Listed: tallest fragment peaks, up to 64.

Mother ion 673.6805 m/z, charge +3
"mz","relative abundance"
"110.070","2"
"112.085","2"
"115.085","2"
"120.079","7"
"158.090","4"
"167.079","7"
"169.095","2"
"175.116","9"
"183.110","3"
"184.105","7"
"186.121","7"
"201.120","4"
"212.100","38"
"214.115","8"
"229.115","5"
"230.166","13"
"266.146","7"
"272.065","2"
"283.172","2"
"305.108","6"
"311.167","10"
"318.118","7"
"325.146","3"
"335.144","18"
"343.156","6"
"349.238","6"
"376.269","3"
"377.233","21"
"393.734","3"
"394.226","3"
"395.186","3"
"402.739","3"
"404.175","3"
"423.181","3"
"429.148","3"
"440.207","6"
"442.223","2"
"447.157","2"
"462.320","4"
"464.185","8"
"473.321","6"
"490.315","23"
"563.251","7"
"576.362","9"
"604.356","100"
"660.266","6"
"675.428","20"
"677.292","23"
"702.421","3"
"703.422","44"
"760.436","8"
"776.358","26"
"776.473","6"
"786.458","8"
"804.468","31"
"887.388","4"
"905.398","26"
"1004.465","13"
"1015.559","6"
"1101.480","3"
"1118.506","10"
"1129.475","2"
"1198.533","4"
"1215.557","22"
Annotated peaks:
  175.12 y(1) +R
  335.14 y(2) +C[Carbamidomethyl]
  464.19 y(3) +E
  563.25 y(4) +V
  677.29 y(5) +N
  776.36 y(6) +V
  905.40 y(7) +E
  1004.47 y(8) +V
  1118.51 y(9) +N
  1215.56 y(10) +P
  377.23 b(1) +[TMT6plex]-F
  490.32 b(2) +L
  604.36 b(3) +N
  703.42 b(4) +V
  804.47 b(5) +T
  1015.56 b(7) +PN
  158.09 y(1)-NH3
  318.12 y(2)-NH3
  447.16 y(3)-NH3
  660.27 y(5)-NH3
  887.39 y(7)-H2O
  1101.48 y(9)-NH3
  1198.53 y(10)-NH3
  786.46 b(5)-H2O
  349.24 a(1)
  462.32 a(2)
  576.36 a(3)
  675.43 a(4)
  776.47 a(5)
  183.11 internal-VT-H2O
  184.11 internal-PN-CO
  186.12 internal-NV-CO
  201.12 internal-VT
  212.10 internal-PN
  214.12 internal-NV
  229.12 internal-VE
  311.17 internal-PNV
  325.15 internal-NVE-H2O
  343.16 internal-NVE
  440.21 internal-PNVE
  442.22 internal-NVEV
  112.09 immonium R-NH3
  120.08 immonium F
  230.17 whole tag
Peptide matches: {"[TMT6plex]-FLNVTPNVEVNVEC[Carbamidomethyl]R": "confident, 99%"}
Modified residues: a TMT 6/10/11-plex tag on the N-terminus and carbamidomethylation on C14 | Elemental formula: C85[13C]4H144N23[15N]O27S | Calculated mass: 2018.0458 Da | Backbone bonds with an ion: 14 of 14 | Protein match: Sodium/potassium-transporting ATPase subunit beta-2 (Atp1b2, P14231) | Protein's organism: Mus musculus | Observed mass: 2018.020 Da

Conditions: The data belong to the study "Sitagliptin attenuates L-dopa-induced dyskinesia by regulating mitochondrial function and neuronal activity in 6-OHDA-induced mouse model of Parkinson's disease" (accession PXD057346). Sample organism: Mus musculus. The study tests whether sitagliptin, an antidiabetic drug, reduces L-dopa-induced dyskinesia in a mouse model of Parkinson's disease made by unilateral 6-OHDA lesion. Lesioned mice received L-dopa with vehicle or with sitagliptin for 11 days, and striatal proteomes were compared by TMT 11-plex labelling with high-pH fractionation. Sample conditions: run type: fraction series; material: striatum; mixed conditions: vehicle + L-dopa and sitagliptin + L-dopa; fraction: fraction 05. The peptides result from digestion with trypsin. Mass spectrometer: Orbitrap Exploris 240. Fragmentation method: HCD.